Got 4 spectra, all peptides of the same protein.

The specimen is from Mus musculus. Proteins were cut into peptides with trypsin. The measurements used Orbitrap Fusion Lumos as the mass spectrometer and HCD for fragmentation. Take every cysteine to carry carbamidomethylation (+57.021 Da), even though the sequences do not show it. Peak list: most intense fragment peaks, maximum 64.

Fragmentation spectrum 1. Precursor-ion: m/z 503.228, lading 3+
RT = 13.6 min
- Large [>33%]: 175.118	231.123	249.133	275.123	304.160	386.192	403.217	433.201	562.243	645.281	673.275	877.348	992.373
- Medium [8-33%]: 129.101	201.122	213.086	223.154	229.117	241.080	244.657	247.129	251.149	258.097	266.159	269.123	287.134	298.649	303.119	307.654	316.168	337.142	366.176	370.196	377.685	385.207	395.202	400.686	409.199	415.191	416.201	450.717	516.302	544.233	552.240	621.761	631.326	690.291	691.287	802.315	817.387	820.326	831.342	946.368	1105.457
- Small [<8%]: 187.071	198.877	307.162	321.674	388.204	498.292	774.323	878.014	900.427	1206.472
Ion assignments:
mz,ion
175.118,y1
304.160,y2
433.201,y3
562.243,y4
691.287,y5
820.326,y6
877.348,y7
992.373,y8
1105.457,y9
621.761,y10 2+
690.291,y11 2+
266.159,b2
403.217,b3
516.302,b4
631.326,b5
316.168,b5 2+
817.387,b7
409.199,b7 2+
287.134,y2-NH3
415.191,y3-H2O
544.233,y4-H2O
673.275,y5-H2O
337.142,y5-H2O 2+
802.315,y6-H2O
249.133,b2-NH3
385.207,b3-H2O
386.192,b3-NH3
498.292,b4-H2O
307.162,b5-H2O 2+
307.654,b5-NH3 2+
400.686,b7-NH3 2+
187.071,int GE
201.122,int LD-CO
223.154,int HL-CO
229.117,int LD
247.129,int HH-CO
251.149,int HL
275.123,int HH
366.176,int HLD
388.204,int HHL
Sequence: KHHLDGET(fo)EEER (very likely)

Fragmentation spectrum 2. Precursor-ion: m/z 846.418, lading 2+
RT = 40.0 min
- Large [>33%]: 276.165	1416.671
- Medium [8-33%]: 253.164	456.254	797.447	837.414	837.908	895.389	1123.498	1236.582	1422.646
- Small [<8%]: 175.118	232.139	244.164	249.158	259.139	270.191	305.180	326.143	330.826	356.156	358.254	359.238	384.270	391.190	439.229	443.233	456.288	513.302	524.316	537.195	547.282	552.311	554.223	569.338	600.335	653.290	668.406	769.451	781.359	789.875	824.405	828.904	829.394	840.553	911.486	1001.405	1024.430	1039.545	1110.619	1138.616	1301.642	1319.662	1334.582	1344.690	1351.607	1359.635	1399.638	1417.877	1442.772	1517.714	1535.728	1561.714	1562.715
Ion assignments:
mz,ion
175.118,y1
276.165,y2
391.190,y3
554.223,y4
653.290,y5
895.389,y7
1024.430,y8
1123.498,y9
1236.582,y10
1351.607,y11
1422.646,y12
789.875,y13 2+
270.191,b2
456.254,b4
569.338,b5
668.406,b6
797.447,b7
911.486,b8
1039.545,b9
1138.616,b10
1301.642,b11
1416.671,b12
1517.714,b13
259.139,y2-NH3
537.195,y4-NH3
1334.582,y11-NH3
1561.714,y13-NH3
253.164,b2-NH3
439.229,b4-NH3
552.311,b5-NH3
1399.638,b12-NH3
769.451,a7
1110.619,a10
837.414,prec-H2O 2+
837.908,prec-NH3 2+
1562.715,y13-NH3 13C
Sequence: IRADIVENQVM(diox)DTR (very likely)

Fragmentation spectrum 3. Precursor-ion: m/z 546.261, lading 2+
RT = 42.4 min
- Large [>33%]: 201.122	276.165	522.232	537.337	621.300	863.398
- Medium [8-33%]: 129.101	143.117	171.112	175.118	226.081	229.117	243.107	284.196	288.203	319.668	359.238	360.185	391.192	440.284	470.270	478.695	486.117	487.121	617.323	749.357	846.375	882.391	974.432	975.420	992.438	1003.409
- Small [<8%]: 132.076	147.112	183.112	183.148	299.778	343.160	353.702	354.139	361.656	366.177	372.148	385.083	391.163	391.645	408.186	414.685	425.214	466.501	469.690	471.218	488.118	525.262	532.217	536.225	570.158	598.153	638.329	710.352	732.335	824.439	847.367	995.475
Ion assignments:
mz,ion
175.118,y1
276.165,y2
391.192,y3
522.232,y4
621.300,y5
749.357,y6
863.398,y7
992.438,y8
229.117,b2
343.160,b3
471.218,b4
732.335,y6-NH3
366.177,y6-H2O 2+
846.375,y7-NH3
974.432,y8-H2O
975.420,y8-NH3
201.122,a2
243.107,int NQ
354.139,int ENQ-H2O
372.148,int ENQ
Sequence: VENQVMDTR (very likely)

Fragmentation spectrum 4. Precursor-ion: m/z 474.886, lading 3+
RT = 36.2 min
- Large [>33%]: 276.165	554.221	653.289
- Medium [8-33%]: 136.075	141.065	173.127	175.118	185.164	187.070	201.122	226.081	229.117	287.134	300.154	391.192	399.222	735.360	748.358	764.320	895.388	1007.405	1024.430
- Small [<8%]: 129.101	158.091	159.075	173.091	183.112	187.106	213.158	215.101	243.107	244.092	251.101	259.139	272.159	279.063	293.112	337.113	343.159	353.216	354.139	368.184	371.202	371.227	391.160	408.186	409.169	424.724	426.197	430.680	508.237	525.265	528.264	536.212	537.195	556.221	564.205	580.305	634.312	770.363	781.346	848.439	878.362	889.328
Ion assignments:
mz,ion
175.118,y1
276.165,y2
391.192,y3
554.221,y4
653.289,y5
781.346,y6
895.388,y7
1024.430,y8
187.070,b2
300.154,b3
399.222,b4
528.264,b5
770.363,b7
158.091,y1-NH3
259.139,y2-NH3
536.212,y4-H2O
537.195,y4-NH3
764.320,y6-NH3
878.362,y7-NH3
1007.405,y8-NH3
159.075,a2
272.159,a3
371.227,a4
185.164,int IV-CO
201.122,int DI-CO
213.158,int IV
226.081,int EN-H2O
229.117,int DI
243.107,int NQ
244.092,int EN
279.063,int M(diox)D
343.159,int VEN
391.160,int QVM(diox)
Sequence: ADIVENQVM(diox)DTR (very likely)

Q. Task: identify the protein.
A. Glutathione S-transferase Mu 1 (Gstm1, P10649).

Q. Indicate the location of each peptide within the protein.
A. KHHLDGETEEER (83-94), IRADIVENQVMDTR (95-108), ADIVENQVMDTR (97-108), VENQVMDTR (100-108).

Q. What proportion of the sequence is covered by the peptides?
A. 26 of 218 residues covered (12%).